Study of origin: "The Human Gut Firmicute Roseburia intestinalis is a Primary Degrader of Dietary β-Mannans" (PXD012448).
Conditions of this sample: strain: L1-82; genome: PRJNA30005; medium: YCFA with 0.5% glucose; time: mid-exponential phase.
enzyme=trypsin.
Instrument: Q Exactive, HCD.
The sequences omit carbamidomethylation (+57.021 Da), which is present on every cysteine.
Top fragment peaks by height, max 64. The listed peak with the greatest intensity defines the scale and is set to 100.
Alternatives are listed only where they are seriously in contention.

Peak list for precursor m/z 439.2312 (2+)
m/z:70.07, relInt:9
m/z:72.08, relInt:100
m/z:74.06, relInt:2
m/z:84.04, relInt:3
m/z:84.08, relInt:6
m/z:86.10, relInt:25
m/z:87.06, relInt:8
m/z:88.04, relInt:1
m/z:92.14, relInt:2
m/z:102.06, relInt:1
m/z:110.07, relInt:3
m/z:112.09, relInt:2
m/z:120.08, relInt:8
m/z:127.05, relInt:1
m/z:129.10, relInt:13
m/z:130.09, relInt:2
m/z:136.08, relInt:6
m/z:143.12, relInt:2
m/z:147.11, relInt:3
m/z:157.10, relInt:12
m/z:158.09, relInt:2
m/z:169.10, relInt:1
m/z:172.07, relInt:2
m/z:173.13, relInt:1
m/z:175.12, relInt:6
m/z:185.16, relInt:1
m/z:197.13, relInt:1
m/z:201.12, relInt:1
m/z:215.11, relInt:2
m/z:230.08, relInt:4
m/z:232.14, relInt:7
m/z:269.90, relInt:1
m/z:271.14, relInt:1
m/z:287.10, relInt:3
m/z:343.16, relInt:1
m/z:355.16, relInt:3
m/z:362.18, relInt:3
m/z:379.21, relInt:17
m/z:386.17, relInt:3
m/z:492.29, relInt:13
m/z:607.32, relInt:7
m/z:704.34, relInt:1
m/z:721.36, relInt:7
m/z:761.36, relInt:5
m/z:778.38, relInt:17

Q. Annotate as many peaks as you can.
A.
ion	m/z
y1+ +R	175.12
y2+ +G	232.14
y3+ +F	379.21
y4+ +I	492.29
y5+ +D	607.32
y6+ +N	721.36
y7+ +G	778.38
b2+ +VG	157.10
b3+ +N	271.14
b4+ +D	386.17
y1-NH3+	158.09
y2-NH3+	215.11
y3-NH3+	362.18
y6-NH3+	704.34
y7-NH3+	761.36
a2+	129.10
internal GN	172.07
internal ND	230.08
internal GND	287.10
internal NDI	343.16
imm(V)	72.08
imm(L/I)	86.10
imm(N)	87.06
imm(D)	88.04
imm(R-NH3)	112.09
imm(F)	120.08

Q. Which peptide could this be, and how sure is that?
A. VGNDIFGR, 0.99

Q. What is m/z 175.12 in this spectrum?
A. The signal at m/z 175.12 is annotated y1+: the last residue (R), charge 1+.

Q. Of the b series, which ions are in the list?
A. b2, b3 and b4.

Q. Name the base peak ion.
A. The ion imm(V) gives the peak at m/z 72.08; it corresponds to the immonium ion of valine.

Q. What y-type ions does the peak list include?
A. y1, y2, y3, y4, y5, y6 and y7.